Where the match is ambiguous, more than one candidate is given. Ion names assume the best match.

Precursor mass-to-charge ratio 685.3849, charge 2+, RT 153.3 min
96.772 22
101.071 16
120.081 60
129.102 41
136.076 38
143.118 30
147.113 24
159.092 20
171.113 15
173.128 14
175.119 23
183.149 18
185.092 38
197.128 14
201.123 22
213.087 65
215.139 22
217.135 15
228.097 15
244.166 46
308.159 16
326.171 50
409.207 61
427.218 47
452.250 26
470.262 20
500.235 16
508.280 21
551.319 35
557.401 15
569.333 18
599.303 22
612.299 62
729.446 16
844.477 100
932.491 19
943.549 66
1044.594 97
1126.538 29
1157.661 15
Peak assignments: 147.113 -> y1, 557.401 -> y5, 729.446 -> y7, 844.477 -> y8, 943.549 -> y9, 1044.594 -> y10, 213.087 -> b2, 326.171 -> b3, 427.218 -> b4, 129.102 -> y1-H2O, 308.159 -> b3-H2O, 409.207 -> b4-H2O, 508.280 -> b5-H2O, 185.092 -> a2, 173.128 -> TV-CO internal, 197.128 -> IT-H2O internal, 201.123 -> TV internal, 215.139 -> IT internal
Call: DPITVN[+0.9840]GDVLVVK
Chance of being right: 0.99
Other candidates: none in contention
Mods: deamidation on N6; Explained intensity: 56%; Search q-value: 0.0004; Precursor neutral mass: 1368.755 Da; Residues whose order the peaks leave open: D1-P2, G7-D8, V9-V12

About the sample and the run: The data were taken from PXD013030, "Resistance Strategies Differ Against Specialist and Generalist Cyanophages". Experimental condition: organism: Synechococcus; treatment: cyanophage infection. Proteolytic enzyme: trypsin. The mass spectrometer used was Q Exactive, with HCD as the fragmentation method.